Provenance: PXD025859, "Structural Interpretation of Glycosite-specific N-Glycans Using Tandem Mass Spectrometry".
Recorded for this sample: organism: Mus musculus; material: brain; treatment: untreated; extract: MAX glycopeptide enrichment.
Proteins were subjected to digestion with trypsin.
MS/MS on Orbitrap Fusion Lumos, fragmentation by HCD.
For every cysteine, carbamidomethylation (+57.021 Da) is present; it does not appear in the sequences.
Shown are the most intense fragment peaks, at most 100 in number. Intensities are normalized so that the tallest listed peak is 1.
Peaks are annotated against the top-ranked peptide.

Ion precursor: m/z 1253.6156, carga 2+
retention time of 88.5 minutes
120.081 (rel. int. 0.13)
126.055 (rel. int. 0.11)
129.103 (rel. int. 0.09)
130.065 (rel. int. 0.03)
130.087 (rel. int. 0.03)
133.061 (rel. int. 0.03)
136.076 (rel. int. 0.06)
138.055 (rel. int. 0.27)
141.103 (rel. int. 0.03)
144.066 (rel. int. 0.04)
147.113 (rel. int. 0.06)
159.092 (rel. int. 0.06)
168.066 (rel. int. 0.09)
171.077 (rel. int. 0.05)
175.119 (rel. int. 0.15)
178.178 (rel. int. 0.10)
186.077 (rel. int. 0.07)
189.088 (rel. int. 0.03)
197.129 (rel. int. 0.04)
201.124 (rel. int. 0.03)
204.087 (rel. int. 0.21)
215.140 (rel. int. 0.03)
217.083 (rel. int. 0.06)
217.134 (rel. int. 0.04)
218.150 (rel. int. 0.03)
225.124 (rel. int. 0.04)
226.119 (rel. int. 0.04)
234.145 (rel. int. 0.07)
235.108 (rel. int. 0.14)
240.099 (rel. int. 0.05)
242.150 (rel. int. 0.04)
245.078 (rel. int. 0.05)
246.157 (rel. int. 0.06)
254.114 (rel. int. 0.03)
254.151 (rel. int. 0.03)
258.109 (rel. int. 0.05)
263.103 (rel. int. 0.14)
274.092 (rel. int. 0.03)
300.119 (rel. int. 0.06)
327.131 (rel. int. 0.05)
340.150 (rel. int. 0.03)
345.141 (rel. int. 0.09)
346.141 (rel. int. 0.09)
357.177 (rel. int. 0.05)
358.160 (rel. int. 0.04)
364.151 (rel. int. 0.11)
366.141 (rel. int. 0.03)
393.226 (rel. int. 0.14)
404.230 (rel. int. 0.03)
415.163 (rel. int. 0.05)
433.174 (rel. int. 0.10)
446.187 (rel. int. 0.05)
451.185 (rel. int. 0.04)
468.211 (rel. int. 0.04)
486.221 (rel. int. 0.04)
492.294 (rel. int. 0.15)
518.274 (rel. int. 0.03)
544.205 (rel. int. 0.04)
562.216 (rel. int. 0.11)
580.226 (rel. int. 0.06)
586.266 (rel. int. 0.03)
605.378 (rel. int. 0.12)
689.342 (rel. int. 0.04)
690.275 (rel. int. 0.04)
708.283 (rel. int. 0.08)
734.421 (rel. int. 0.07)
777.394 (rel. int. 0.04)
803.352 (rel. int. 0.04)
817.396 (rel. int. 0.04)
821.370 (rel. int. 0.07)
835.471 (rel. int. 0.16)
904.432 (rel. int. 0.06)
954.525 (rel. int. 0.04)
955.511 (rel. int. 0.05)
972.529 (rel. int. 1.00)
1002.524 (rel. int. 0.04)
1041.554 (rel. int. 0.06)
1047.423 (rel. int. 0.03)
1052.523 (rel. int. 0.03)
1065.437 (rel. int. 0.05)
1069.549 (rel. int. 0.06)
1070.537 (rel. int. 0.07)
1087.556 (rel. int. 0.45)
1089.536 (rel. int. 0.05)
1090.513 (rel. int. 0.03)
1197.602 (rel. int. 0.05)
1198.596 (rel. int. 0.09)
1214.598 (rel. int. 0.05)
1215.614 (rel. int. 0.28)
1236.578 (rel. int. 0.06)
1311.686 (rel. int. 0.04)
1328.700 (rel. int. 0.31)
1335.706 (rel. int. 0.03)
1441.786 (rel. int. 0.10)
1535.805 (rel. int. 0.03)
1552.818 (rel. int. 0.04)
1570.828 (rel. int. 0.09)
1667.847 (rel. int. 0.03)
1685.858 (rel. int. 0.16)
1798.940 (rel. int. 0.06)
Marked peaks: y1 +R at 175.119; y2 +A at 246.157; y3 +F at 393.226; y4 +V at 492.294; y5 +I at 605.378; y6 +E at 734.421; y7 +T at 835.471; y8 +H at 972.529; y9 +N(deam) at 1087.556; y10 +Q at 1215.614; y11 +L at 1328.700; y12 +I at 1441.786; y13 +E at 1570.828; y14 +D at 1685.858; y15 +I at 1798.940; b2 +DF at 263.103; b3 +T at 364.151; b4 +S at 451.185; b5 +E at 580.226; b6 +Q at 708.283; b7 +I at 821.370; b9 +DE at 1065.437; y8-H2O at 954.525; y8-NH3 at 955.511; y9-H2O at 1069.549; y9-NH3 at 1070.537; y10-H2O at 1197.602; y10-NH3 at 1198.596; y13-H2O at 1552.818; y14-H2O at 1667.847; b3-H2O at 346.141; b4-H2O at 433.174; b5-H2O at 562.216; b6-H2O at 690.275; b7-H2O at 803.352; b9-H2O at 1047.423; a2 at 235.108; int TS-H2O at 171.077; int TS at 189.088; int SE at 217.083; int EQ-H2O at 240.099; int QI at 242.150; int DE at 245.078; int EQ at 258.109; int SEQ-H2O at 327.131; int IDE-H2O at 340.150; int SEQ at 345.141; int QID at 357.177; int IDE at 358.160; int TSEQ at 446.187; int EQID at 486.221; imm(F) at 120.081
Potential peptides:
1. DFTSEQIDEILQN(deam)HTEIVFAR: 0.99
Mods: deamidation on N13; Formula: C110H168N28O39; Calculated mass: 2505.2023 Da; Precursor mass error: +5.7 ppm; Cleavages seen: 19 of 20